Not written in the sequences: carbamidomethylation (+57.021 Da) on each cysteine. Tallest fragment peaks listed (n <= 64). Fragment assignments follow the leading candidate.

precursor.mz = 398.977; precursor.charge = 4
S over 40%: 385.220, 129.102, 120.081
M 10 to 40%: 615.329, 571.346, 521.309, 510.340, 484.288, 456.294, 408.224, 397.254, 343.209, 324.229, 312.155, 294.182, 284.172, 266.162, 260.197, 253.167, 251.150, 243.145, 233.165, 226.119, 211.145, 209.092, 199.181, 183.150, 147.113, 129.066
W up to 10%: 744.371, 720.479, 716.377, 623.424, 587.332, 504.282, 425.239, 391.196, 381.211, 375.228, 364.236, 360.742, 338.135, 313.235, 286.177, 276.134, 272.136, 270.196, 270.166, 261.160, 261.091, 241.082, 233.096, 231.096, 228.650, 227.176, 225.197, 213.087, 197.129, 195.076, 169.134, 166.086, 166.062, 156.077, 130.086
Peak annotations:
mz,ion
129.102,y1-H2O+
130.086,y1-NH3+
147.113,y1+
253.167,b2-NH3+
266.162,y2-H2O+
270.196,b2+
284.172,y2+
324.229,int(PLL)
360.742,y6++
364.236,int(LIH)
385.220,b3+
397.254,y3+
456.294,a4+
484.288,b4+
510.340,y4+
587.332,a5+
615.329,b5+
623.424,y5+
716.377,a6+
720.479,y6+
744.371,b6+
Peptide matches:
1) IRDVMEEPLLIHK (very strong, 99%)
Modified residues: none | Explained intensity: 40% | Bonds covered: 11 of 12 | Protein: Oligopeptide/dipeptide ABC transporter, ATP-binding protein (TDE_1076, Q73NS6) | Observed mass: 1591.879 Da | Order not fixed by the main ion series: I1-R2

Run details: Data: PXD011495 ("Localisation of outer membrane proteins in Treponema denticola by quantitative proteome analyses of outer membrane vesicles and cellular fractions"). Species: Treponema denticola ATCC 35405. Sample details: strain: ATCC 35405. The enzyme used for digestion was trypsin. For these measurements the instrument was Q Exactive and fragmentation was done by HCD.